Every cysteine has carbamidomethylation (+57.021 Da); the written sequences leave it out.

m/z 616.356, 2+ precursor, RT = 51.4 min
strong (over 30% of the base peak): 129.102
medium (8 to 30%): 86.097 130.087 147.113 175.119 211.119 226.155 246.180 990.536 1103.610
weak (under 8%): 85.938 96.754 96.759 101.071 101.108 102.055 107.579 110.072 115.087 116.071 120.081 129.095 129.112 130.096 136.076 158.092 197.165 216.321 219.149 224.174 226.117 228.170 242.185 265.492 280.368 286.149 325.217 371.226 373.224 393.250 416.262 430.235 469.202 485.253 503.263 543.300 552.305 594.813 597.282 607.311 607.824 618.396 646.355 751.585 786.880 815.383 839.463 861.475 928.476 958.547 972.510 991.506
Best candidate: KLEENPKFVK (confidence 99%)
Modified residues: none
Molecular formula: C57H94N14O16
Bond coverage: 7 of 9
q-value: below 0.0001
Stretches of unproven order: E4-N5, P6-K7
Fragment ions:
147.113,y1
246.180,y2
393.250,y3
618.396,y5
861.475,y7
990.536,y8
1103.610,y9
552.305,y9^2
242.185,b2
371.226,b3
839.463,b7
543.300,b9^2
129.102,y1-18
130.087,y1-17
228.170,y2-18
972.510,y8-18
224.174,b2-18
597.282,b5-17
485.253,b8-17^2
101.108,a1
373.224,int. PKF
86.097,immonium L/I
102.055,immonium E
120.081,immonium F

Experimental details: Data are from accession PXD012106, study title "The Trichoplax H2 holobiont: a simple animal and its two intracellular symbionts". Derived from Trichoplax sp. H2. The sample: material: whole animals. Enzyme: trypsin. Spectra were recorded on Q Exactive using HCD fragmentation.